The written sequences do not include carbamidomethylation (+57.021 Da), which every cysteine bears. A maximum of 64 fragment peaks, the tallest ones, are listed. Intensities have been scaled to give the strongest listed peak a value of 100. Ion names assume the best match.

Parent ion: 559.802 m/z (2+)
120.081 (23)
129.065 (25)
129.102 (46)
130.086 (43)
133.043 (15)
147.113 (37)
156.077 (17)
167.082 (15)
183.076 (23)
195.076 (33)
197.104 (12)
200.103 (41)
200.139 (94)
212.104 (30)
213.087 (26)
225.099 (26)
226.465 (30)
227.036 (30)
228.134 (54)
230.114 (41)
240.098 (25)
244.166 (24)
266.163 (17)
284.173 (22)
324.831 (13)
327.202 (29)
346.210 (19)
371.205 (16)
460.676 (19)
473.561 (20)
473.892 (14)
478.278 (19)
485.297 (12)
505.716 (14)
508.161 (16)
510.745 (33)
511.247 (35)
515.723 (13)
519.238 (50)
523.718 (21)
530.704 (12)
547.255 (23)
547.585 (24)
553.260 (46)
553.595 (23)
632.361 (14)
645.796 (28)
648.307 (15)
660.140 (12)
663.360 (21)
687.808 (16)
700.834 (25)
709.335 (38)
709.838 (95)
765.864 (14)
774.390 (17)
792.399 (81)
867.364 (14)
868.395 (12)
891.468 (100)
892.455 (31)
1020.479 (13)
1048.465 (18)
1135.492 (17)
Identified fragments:
ion	m/z
y1	147.113
y2	244.166
y4	478.278
y6	663.360
y7	792.399
y8	891.468
b2	228.134
b3	327.202
y1-H2O	129.102
y1-NH3	130.086
y7-H2O	774.390
b5-NH3	553.260
a2	200.139
Sequence: NLVENAPHPK, 0.99
Modified residues: none; Molecular formula: C49H79N15O15; Explained intensity: 34%; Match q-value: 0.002; Residues whose order the peaks leave open: N1-L2, N5-A6, P7-H8

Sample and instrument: Conditions of this sample: organism: Mycobacterium smegmatis; material: cell lysate immunoprecipitate; treatment: anti-FLAG pull-down; time: 12 h growth. Protein digestion was performed with trypsin. MS instrument: orbitrap | fragmentation: HCD.